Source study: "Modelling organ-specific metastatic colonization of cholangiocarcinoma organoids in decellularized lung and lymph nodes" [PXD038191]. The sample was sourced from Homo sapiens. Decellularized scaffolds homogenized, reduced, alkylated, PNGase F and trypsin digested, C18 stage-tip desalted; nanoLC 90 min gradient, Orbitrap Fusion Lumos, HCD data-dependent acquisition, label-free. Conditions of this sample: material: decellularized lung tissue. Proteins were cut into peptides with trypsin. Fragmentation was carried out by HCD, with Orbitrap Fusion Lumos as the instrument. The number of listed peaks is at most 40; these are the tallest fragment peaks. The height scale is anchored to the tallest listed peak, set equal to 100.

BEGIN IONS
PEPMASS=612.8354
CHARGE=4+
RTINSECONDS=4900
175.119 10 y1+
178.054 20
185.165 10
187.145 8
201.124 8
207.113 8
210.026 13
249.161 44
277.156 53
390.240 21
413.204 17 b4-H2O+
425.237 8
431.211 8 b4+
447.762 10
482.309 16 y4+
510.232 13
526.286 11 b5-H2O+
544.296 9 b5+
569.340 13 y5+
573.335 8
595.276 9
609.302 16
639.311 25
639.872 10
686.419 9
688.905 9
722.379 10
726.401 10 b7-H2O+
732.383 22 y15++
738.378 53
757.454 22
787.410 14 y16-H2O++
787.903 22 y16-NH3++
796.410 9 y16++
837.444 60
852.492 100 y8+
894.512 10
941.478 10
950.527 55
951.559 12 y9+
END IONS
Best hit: ETSLIVTIQGSGSSHVPSVSPPIR
How sure: 90%
Close rivals: nothing close
Modified residues: none
Calculated mass: 2447.3020 Da
Intensity explained: 34%
Backbone bonds with an ion: 9 of 23
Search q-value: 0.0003
Species: Homo sapiens
Residues the ladder does not order: E1-L4, V6-I8, G10-H15, P17-V19, P21-I23